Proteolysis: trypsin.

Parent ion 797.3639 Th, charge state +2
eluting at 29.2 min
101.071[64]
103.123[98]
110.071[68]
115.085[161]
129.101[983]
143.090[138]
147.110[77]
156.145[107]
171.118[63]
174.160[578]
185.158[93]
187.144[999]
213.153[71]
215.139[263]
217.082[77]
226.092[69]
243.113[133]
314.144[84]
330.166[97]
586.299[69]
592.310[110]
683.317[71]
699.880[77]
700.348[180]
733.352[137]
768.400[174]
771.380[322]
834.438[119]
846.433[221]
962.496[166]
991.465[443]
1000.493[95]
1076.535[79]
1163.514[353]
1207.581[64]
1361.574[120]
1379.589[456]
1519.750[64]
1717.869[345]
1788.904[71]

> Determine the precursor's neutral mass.
Evaluating 2 × (m/z − 1.00728) gives 1592.713 Da.

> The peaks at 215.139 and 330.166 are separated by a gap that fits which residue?
The difference is 115.027, which corresponds to aspartate (D), residue mass 115.027.

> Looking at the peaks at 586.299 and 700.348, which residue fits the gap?
Subtraction gives 114.049, which matches the residue mass of asparagine (N) (114.043).

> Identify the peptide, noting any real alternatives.
TIDTGDGYANFTYR
Estimated probability: 0.99
Other candidates: -

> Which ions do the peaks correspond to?
a2	187.144
b2	215.139
internal DT	217.082
b3	330.166
y4	586.299
y5-NH3	683.317
y5	700.348
y6	771.380
y8	991.465
y10	1163.514
y12-H2O	1361.574
y12	1379.589